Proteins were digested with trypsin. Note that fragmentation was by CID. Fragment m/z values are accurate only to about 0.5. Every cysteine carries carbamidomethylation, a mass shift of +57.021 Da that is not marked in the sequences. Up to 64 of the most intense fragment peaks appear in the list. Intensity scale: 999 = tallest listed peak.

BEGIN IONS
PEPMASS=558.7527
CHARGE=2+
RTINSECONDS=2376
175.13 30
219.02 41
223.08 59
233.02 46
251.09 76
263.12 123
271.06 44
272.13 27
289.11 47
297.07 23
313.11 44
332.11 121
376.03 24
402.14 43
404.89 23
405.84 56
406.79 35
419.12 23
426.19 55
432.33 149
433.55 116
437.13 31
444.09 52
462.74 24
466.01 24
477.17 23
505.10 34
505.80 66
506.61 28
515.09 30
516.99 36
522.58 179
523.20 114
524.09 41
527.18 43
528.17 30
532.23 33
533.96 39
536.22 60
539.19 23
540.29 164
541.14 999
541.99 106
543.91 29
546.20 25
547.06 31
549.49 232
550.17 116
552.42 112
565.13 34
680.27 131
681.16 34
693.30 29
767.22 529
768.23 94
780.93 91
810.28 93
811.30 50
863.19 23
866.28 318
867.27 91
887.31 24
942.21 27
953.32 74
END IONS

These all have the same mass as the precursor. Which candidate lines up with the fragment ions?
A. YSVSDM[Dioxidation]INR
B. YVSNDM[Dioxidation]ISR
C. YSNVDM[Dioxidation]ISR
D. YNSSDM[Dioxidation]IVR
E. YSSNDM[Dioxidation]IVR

A - YSVSDM[Dioxidation]INR.

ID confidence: 90%
Peaks accounted for:
- 175.13: y1
- 223.08: a2
- 233.02: b2-H2O
- 251.09: b2
- 271.06: y2-H2O
- 289.11: y2
- 332.11: b3-H2O
- 402.14: y3
- 419.12: b4-H2O
- 437.13: b4
- 549.49: precursor-H2O++
- 565.13: y4
- 680.27: y5
- 681.16: y5 iso1
- 767.22: y6
- 768.23: y6 iso1
- 810.28: b7-H2O
- 811.30: b7-H2O iso1
- 866.28: y7
- 867.27: y7 iso1
- 942.21: b8
- 953.32: y8